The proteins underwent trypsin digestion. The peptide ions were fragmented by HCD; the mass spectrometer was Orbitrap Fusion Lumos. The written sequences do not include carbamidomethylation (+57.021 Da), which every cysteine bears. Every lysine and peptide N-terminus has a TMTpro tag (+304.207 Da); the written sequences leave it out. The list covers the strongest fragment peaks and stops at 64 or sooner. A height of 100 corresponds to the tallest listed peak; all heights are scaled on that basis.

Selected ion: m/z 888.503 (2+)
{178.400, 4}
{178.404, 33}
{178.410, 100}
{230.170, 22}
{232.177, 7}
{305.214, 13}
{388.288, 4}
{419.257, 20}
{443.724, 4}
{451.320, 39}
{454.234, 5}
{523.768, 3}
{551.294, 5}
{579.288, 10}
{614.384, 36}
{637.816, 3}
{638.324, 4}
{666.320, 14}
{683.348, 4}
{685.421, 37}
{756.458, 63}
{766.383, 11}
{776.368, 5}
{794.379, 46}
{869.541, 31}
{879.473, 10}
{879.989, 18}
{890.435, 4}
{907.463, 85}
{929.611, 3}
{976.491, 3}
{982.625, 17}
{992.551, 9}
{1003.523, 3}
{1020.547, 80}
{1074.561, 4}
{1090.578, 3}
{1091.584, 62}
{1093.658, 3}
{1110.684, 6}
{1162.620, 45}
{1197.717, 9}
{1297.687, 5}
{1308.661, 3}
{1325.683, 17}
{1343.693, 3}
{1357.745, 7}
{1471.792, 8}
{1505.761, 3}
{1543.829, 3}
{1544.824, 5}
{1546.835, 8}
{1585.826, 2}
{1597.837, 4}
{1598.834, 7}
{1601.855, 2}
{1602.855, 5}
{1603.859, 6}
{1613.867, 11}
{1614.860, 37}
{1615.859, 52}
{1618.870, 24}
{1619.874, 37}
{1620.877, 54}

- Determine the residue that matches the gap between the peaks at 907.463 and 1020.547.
  The gap amounts to 113.084; the matching residue is leucine or isoleucine (L/I) at residue mass 113.084.

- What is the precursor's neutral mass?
  Computed: 1774.991 Da. Method: (m/z − 1.00728) × 2.

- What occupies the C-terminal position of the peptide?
  K (lysine).

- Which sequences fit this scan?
  NCSQLIAAYK (almost certain)

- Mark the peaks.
  cleaved tag: 305.21
b1: 419.26
y1: 451.32
a2: 551.29
b2: 579.29
y2: 614.38
a3: 638.32
b3: 666.32
y3: 685.42
y4: 756.46
a4: 766.38
b4-18: 776.37
b4: 794.38
y5: 869.54
a5: 879.47
p-17(2+): 879.99
b5-17: 890.44
b5: 907.46
y6: 982.63
a6: 992.55
b6-17: 1003.52
b6: 1020.55
b7-17: 1074.56
b7: 1091.58
y7-17: 1093.66
y7: 1110.68
b8: 1162.62
y8: 1197.72
a9: 1297.69
b9-17: 1308.66
b9: 1325.68
y9: 1357.75

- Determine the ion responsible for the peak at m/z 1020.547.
  Ion b6 is the peak at m/z 1020.547: the first 6 residues (NCSQLI), charge 1+.

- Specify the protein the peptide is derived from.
  E3 ubiquitin-protein ligase HECTD1 (HECTD1, Q9ULT8), residues 1943 to 1952.

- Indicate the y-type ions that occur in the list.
  y1, y2, y3, y4, y5, y6, y7, y8 and y9.